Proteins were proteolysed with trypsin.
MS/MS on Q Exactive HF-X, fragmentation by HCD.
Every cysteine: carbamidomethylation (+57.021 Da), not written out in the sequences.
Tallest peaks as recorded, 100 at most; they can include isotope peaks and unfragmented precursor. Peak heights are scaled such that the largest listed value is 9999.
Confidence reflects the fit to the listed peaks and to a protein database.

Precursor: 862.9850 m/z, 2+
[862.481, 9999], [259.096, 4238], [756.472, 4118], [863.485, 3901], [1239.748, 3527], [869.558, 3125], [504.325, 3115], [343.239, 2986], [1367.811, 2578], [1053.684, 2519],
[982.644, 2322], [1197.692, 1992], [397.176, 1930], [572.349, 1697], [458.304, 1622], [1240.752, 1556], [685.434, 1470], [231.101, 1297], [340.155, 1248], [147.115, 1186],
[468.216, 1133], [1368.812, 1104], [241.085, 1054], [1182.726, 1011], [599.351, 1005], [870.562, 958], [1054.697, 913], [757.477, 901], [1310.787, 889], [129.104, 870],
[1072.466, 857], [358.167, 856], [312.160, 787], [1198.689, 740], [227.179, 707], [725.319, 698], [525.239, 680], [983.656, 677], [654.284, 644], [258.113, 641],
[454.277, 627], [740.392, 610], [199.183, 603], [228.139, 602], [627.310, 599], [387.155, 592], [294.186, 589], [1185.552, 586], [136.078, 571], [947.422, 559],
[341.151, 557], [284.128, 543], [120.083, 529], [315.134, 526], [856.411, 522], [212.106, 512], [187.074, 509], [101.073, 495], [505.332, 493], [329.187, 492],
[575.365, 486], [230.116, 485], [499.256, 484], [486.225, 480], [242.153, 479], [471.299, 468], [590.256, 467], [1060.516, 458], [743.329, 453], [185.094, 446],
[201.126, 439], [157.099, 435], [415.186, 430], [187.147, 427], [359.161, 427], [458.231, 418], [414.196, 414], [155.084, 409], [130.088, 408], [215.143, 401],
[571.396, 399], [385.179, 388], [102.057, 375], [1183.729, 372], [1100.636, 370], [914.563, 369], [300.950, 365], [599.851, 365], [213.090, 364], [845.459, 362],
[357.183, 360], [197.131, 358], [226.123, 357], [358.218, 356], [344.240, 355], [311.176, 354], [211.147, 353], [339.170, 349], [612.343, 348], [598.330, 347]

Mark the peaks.
147.115: y1 +K
343.239: y3 +PV
471.299: y4 +Q
572.349: y5 +T
685.434: y6 +L
756.472: y7 +A
869.558: y8 +I
982.644: y9 +L
1053.684: y10 +A
1182.726: y11 +E
1239.748: y12 +G
1310.787: y13 +A
1367.811: y14 +G
259.096: b2 +EE
358.167: b3 +V
415.186: b4 +G
486.225: b5 +A
743.329: b8 +GEA
856.411: b9 +L
129.104: y1-18
130.088: y1-17
454.277: y4-17
241.085: b2-18
340.155: b3-18
397.176: b4-18
468.216: b5-18
525.239: b6-18
654.284: b7-18
725.319: b8-18
102.057: a1
231.101: a2
458.231: a5
157.099: int VG
187.074: int GE
187.147: int LT-28
197.131: int PV
199.183: int LI-28
212.106: int TQ-18
215.143: int LT
226.123: int QP
227.179: int LI
228.139: int VGA
230.116: int TQ
258.113: int AGE
315.134: int GAGE
357.183: int EVGA
101.073: Q immonium
344.240: y3 iso1
757.477: y7 iso1
870.562: y8 iso1
983.656: y9 iso1
1183.729: y11 iso1
1240.752: y12 iso1
1368.812: y14 iso1

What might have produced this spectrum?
{"EEVGAGEALIALTQPVK": "secure"}

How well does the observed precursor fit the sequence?
Calc. m/z 862.9751, error +11.5 ppm.

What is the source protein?
protein-N(pi)-phosphohistidine--sucrose phosphotransferase (MX635_02120, A0AAW8RC57, Carnobacterium divergens), residues 631 to 647; it is shared, with other genes numbering 1.

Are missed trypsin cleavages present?
No.

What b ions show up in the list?
b2, b3, b4, b5, b8 and b9.